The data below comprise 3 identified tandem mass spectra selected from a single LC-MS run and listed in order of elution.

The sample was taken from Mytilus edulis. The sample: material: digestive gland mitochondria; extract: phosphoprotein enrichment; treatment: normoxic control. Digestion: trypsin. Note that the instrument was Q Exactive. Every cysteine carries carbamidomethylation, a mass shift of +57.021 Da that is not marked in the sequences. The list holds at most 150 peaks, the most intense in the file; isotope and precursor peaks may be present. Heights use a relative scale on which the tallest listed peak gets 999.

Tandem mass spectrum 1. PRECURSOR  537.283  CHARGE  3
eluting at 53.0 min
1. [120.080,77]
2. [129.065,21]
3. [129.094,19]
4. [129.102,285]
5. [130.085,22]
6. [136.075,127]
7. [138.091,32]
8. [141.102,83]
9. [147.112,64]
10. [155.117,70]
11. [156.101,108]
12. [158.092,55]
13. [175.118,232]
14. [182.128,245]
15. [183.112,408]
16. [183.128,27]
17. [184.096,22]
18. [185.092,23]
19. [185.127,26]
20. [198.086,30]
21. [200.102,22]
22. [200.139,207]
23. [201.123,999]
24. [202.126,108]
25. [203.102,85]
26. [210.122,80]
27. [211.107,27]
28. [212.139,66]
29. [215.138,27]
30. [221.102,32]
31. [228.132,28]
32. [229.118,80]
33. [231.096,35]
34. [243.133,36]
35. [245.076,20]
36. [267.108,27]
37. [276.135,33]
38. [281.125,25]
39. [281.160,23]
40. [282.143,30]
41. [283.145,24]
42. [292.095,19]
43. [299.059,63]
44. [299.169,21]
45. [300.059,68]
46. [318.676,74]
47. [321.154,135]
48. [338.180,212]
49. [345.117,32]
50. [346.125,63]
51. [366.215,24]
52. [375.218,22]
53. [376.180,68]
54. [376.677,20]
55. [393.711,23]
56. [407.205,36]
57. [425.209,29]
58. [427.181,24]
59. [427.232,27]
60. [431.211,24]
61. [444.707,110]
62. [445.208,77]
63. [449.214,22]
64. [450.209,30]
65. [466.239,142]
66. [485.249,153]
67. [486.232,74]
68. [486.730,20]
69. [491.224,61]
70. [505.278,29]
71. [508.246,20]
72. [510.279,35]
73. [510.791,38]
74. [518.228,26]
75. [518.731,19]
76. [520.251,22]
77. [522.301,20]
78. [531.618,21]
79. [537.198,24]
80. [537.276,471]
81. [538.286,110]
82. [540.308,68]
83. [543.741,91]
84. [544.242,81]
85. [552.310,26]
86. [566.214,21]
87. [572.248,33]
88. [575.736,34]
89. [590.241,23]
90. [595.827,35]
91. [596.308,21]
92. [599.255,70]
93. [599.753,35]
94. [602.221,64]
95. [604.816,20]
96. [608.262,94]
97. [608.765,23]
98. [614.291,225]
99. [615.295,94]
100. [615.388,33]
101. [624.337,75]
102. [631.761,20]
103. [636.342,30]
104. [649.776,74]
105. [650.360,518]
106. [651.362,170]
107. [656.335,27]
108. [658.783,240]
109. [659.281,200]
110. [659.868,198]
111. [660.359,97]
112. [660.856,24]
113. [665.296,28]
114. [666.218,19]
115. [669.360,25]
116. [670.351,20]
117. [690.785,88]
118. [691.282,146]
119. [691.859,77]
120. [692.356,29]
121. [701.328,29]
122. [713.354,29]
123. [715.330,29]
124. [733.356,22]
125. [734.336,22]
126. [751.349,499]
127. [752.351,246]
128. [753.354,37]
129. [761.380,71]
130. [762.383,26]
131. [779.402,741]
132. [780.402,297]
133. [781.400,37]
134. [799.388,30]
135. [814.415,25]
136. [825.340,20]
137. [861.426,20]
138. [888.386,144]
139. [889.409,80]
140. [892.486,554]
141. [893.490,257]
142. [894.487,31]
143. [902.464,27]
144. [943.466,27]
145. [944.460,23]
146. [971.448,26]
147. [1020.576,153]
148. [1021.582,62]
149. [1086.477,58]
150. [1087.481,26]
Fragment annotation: [(136.075, "imm(Y)"), (158.092, "y1-NH3"), (175.118, "y1"), (200.139, "a2"), (210.122, "b2-H2O"), (211.107, "b2-NH3"), (228.132, "b2"), (281.160, "b3-H2O"), (282.143, "b3-NH3"), (292.095, "internal GSM(+15.99)"), (299.169, "b3"), (321.154, "y2-NH3"), (338.180, "y2"), (425.209, "b5-H2O"), (449.214, "y3-NH3"), (466.239, "y3"), (510.791, "y8++"), (520.251, "y4-NH3"), (572.248, "b6-H2O"), (624.337, "y11-CH4SO++"), (650.360, "y5"), (651.362, "y5 isotope"), (656.335, "y11++"), (691.859, "y12++"), (692.356, "y12++ isotope"), (701.328, "b7-NH3"), (761.380, "y6-H2O"), (762.383, "y6-H2O isotope"), (779.402, "y6"), (780.402, "y6 isotope"), (781.400, "y6 2nd isotope"), (814.415, "b8-NH3"), (892.486, "y7"), (893.490, "y7 isotope"), (894.487, "y7 2nd isotope"), (943.466, "b9-NH3"), (1020.576, "y8"), (1021.582, "y8 isotope")]
Sequence: QVAGSM(+15.99)KLELAQYR
Chance of being right: 0.99
PTMs: oxidation on M6
Theoretical neutral mass: 1608.8294 Da

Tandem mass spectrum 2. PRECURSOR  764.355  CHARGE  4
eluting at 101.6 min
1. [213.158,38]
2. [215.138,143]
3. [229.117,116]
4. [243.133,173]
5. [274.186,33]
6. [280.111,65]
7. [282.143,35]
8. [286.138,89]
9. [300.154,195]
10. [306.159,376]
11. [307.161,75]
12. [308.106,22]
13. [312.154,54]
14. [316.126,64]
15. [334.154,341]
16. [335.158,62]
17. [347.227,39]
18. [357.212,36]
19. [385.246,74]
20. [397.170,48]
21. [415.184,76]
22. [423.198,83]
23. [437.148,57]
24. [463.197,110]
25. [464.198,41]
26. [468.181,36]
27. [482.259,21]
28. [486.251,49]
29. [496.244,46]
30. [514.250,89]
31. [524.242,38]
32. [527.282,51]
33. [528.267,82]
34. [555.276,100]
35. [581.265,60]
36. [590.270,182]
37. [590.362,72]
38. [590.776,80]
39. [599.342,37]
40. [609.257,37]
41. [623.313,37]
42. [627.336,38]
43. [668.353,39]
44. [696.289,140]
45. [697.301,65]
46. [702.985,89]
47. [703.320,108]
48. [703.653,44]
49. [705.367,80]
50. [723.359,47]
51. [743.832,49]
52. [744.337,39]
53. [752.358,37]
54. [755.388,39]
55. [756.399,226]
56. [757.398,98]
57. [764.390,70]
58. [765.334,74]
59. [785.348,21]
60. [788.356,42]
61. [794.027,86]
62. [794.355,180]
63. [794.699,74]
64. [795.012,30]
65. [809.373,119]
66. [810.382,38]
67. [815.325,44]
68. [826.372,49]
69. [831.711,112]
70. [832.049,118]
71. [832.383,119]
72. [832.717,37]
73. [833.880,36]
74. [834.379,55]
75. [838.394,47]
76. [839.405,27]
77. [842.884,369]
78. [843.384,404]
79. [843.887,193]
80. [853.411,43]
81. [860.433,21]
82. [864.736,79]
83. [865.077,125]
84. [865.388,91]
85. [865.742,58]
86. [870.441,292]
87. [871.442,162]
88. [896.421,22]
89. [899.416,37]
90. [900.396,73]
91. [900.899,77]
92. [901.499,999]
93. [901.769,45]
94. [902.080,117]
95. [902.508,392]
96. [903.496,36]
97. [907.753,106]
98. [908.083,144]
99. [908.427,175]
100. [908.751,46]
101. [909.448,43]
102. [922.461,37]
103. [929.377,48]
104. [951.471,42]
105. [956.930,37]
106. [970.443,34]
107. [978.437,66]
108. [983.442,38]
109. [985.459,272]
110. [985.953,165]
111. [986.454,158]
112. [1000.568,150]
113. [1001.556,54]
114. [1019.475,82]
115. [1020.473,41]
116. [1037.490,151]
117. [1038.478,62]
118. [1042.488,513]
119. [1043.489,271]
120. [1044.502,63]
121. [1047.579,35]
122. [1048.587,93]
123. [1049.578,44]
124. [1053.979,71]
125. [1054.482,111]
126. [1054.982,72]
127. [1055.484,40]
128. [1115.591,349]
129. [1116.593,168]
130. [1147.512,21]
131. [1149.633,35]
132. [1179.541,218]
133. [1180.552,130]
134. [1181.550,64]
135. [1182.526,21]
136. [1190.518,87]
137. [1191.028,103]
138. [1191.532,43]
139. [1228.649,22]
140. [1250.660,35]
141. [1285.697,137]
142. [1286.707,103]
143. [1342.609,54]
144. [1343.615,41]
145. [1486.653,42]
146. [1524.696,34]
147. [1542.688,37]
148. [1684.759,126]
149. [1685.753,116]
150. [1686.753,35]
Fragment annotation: [(213.158, "internal VI"), (215.138, "internal LE-CO"), (229.117, "internal EV"), (243.133, "internal LE"), (286.138, "internal GID"), (306.159, "a2"), (307.161, "a2 isotope"), (316.126, "internal WE"), (334.154, "b2"), (335.158, "b2 isotope"), (357.212, "internal VISG"), (423.198, "internal HGID"), (463.197, "b3"), (464.198, "b3 isotope"), (527.282, "y4-H2O"), (528.267, "y4-NH3"), (581.265, "y10-H2O++"), (590.270, "y10++"), (590.776, "y10++ isotope"), (702.985, "y19+++"), (703.320, "y19+++ isotope"), (703.653, "y19+++ 2nd isotope"), (743.832, "y13++"), (744.337, "y13++ isotope"), (756.399, "y6"), (757.398, "y6 isotope"), (785.348, "y14-H2O++"), (794.027, "y22+++"), (794.355, "y14++"), (831.711, "y23+++"), (832.049, "y23+++ isotope"), (832.383, "y23+++ 2nd isotope"), (832.717, "y23+++ 3rd isotope"), (833.880, "y15-H2O++"), (834.379, "y15-NH3++"), (842.884, "y15++"), (843.384, "y15++ isotope"), (843.887, "y15++ 2nd isotope"), (853.411, "y7-NH3"), (864.736, "y24+++"), (865.077, "y24+++ isotope"), (870.441, "y7"), (871.442, "y7 isotope"), (900.396, "y16++"), (900.899, "y16++ isotope"), (907.753, "y25+++"), (908.083, "y25+++ isotope"), (956.930, "y17++"), (985.459, "y8"), (986.454, "y8 isotope"), (1042.488, "y9"), (1043.489, "y9 isotope"), (1053.979, "y19++"), (1054.482, "y19++ isotope"), (1054.982, "y19++ 2nd isotope"), (1055.484, "y19++ 3rd isotope"), (1179.541, "y10"), (1180.552, "y10 isotope"), (1181.550, "y10 2nd isotope"), (1190.518, "y22++"), (1191.028, "y22++ isotope"), (1191.532, "y22++ 2nd isotope"), (1342.609, "y11"), (1343.615, "y11 isotope"), (1486.653, "y13"), (1684.759, "y15"), (1685.753, "y15 isotope"), (1686.753, "y15 2nd isotope")]
Sequence: FWEVISGEHGIDPTGSYHGDNPNQLER
Chance of being right: 0.99
PTMs: none
Theoretical neutral mass: 3053.3904 Da
From protein: Tubulin beta chain (MEDL_33024, A0A8S3SMX0)

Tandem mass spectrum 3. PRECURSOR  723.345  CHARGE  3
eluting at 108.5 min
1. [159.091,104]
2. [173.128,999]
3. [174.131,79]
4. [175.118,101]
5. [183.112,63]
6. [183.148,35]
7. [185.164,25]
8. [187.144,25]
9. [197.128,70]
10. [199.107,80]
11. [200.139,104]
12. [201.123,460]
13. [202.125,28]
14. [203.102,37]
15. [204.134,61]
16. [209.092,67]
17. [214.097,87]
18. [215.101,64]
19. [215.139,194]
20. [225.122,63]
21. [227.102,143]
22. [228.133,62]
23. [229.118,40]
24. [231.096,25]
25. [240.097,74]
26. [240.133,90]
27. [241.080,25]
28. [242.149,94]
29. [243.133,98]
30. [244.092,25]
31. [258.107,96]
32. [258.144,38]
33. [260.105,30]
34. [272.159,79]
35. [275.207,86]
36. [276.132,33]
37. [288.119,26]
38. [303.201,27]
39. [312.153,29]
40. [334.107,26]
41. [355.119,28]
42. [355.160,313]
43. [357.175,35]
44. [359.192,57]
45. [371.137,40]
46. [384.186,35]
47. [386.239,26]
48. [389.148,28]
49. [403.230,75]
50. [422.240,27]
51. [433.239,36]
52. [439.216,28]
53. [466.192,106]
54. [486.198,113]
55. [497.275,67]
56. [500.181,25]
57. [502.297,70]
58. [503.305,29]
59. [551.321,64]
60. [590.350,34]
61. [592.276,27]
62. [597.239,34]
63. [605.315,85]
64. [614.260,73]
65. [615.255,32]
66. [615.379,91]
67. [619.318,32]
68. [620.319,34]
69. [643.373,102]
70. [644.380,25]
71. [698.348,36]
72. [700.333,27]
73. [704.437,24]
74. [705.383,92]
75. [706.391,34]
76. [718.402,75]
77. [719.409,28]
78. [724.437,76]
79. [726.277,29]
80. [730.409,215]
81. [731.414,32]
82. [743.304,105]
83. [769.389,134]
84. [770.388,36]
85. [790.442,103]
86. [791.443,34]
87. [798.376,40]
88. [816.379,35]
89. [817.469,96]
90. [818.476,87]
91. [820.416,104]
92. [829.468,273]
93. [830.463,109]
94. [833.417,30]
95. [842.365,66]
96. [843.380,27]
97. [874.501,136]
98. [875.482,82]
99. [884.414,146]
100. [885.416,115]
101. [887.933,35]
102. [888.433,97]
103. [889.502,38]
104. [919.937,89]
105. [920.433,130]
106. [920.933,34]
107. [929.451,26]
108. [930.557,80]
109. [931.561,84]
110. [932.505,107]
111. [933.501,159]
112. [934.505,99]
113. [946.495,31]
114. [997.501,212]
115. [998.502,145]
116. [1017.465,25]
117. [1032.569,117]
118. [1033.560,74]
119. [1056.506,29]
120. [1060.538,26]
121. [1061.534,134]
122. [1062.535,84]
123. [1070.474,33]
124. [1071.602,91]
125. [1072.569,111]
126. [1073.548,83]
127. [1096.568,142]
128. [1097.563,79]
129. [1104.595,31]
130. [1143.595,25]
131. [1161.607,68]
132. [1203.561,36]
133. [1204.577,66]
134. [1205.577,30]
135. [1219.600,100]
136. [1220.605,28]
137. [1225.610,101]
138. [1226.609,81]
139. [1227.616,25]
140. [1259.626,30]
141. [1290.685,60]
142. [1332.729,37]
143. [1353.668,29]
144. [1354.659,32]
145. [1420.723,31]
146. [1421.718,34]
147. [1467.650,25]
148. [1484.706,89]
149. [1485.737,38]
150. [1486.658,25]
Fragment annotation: [(173.128, "a2"), (174.131, "a2 isotope"), (183.112, "b2-H2O"), (201.123, "b2"), (202.125, "b2 isotope"), (275.207, "y2"), (312.153, "b3-H2O"), (334.107, "internal DAM(+15.99)"), (355.160, "internal PEQ"), (357.175, "internal QEV"), (371.137, "internal EQM-H2O"), (386.239, "y3-H2O"), (389.148, "internal EQM"), (486.198, "internal PEQM"), (551.321, "y4"), (614.260, "internal PEQMQ"), (698.348, "y5"), (743.304, "internal PEQMQE"), (769.389, "y6"), (770.388, "y6 isotope"), (798.376, "y13-NH3++"), (820.416, "y7-CH4SO"), (884.414, "y7"), (885.416, "y7 isotope"), (887.933, "y15-CH4SO++"), (919.937, "y15++"), (920.433, "y15++ isotope"), (920.933, "y15++ 2nd isotope"), (933.501, "y8-CH4SO"), (934.505, "y8-CH4SO isotope"), (997.501, "y8"), (998.502, "y8 isotope"), (1032.569, "y9-CH4SO"), (1096.568, "y9"), (1097.563, "y9 isotope"), (1161.607, "y10-CH4SO"), (1225.610, "y10"), (1226.609, "y10 isotope"), (1227.616, "y10 2nd isotope"), (1353.668, "y11"), (1484.706, "y12")]
Sequence: SLEPEQMQEVLDAM(+15.99)FEKK
Chance of being right: 0.99
PTMs: oxidation on M14
Theoretical neutral mass: 2167.0177 Da